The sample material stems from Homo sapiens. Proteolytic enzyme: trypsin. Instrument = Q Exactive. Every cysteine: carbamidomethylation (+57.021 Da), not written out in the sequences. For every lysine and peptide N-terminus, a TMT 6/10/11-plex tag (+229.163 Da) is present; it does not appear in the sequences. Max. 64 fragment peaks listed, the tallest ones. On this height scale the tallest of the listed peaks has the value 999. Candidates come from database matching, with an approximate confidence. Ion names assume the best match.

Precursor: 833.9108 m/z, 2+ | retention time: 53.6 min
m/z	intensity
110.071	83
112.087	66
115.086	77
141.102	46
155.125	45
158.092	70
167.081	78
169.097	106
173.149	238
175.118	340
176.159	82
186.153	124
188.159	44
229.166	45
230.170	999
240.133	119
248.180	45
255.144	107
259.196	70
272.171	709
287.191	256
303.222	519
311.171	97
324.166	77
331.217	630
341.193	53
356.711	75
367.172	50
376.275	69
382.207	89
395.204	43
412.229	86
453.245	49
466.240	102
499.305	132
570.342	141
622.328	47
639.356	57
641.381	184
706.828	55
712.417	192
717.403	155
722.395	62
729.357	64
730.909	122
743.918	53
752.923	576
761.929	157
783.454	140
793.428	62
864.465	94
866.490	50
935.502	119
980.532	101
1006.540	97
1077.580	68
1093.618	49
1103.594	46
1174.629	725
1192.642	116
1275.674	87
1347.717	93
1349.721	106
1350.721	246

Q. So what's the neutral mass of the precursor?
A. That works out to 1665.807 Da: (m/z − 1.00728) × 2.

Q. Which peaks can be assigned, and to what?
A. 175.118 (y1) | 272.171 (y2) | 331.217 (b1) | 499.305 (b3) | 570.342 (b4) | 641.381 (b5) | 712.417 (b6) | 783.454 (b7) | 158.092 (y1-NH3) | 255.144 (y2-NH3) | 341.193 (y3-H3PO4) | 412.229 (y4-H3PO4) | 639.356 (y6-H3PO4) | 866.490 (b8-CH4SO) | 980.532 (b9-CH4SO) | 1093.618 (b10-CH4SO) | 303.222 (a1) | 240.133 (PAA internal) | 311.171 (PAAA internal) | 382.207 (PAAAA internal) | 453.245 (PAAAAA internal) | 112.087 (immonium R-NH3) | 230.170 (intact tag)

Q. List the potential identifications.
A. TPAAAAAM[Oxidation]NLAS[Phospho]PR (0.99)

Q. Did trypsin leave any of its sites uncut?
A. Zero.